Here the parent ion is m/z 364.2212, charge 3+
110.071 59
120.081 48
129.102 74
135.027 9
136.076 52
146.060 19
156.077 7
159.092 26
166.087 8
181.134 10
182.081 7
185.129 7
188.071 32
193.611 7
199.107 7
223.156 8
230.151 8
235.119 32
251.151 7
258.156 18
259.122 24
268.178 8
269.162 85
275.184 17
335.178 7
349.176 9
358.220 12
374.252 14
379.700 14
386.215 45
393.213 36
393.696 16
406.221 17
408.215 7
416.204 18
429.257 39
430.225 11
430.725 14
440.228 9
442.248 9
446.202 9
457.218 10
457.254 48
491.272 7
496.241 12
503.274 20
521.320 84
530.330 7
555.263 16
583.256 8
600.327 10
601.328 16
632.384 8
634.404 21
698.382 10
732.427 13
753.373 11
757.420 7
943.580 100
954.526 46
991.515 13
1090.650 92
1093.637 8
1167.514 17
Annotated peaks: 166.087 is y1 +F | 521.320 is y4 +KRA | 634.404 is y5 +I | 258.156 is b2 +RT | 386.215 is b3 +Q | 193.611 is b3++ | 457.254 is b4 +A | 440.228 is b4-NH3 | 429.257 is a4 | 358.220 is prec-H2O+++ | 1090.650 is prec | 120.081 is immonium F
Best match: RTQAIKRAF
Certainty: 0.99
Other candidates: -
Modifications: none | Elemental formula: C48H83N17O12 | Precursor mass error: +1.0 ppm | Explained intensity: 30% | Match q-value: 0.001 | From protein: Prolow-density lipoprotein receptor-related protein 1 (LRP1, Q07954) | Taxon: Homo sapiens | Observed mass: 1089.642 Da
Probably mixed in: KYTPPPHHI, 3+, precursor 363.87. Ions: 269.162 is y2 | 393.213 is b3 | 406.221 is y3 | 503.274 is y4 | 600.327 is y5

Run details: The material is from Homo sapiens. Enzyme: none (no digestion step). Note that the instrument was Orbitrap Ascend.